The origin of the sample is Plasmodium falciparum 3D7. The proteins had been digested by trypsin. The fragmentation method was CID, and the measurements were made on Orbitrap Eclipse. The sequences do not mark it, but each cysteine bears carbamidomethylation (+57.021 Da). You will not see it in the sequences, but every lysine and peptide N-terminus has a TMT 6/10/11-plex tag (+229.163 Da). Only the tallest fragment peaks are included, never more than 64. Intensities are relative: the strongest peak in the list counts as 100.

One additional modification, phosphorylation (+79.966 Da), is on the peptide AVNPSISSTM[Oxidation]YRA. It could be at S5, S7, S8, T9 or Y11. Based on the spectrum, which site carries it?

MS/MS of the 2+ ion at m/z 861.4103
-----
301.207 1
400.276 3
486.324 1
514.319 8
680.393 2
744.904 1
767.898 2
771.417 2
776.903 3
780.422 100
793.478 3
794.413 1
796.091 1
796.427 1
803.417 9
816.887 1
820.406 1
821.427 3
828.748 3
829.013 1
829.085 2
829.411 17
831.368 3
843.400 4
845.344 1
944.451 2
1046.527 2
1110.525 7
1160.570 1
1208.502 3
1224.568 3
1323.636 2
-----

Site = S5; peptide = AVNPS[Phospho]ISSTM[Oxidation]YRA. The assignment to S5 agrees with y7 at 831.368 and y8 at 944.451, while the assignment to S7 does not. The evidence from y7 at 831.368 and y8 at 944.451 fits S5 and not S8. The ions y7 at 831.368 and y8 at 944.451 fit S5 and not T9.

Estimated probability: 0.99
Peak assignments: 829.411 = parent-CH4SO++ | 514.319 = b3 | 1110.525 = y10-H3PO4 | 1208.502 = y10 | 1224.568 = y11-H3PO4 | 793.478 = b6-H3PO4 | 831.368 = y7 | 400.276 = b2 | 944.451 = y8 | 680.393 = b5-H3PO4 | 767.898 = b12-H3PO4++ | 1323.636 = y12-H3PO4 | 301.207 = b1 | 816.887 = b12++ | 486.324 = a3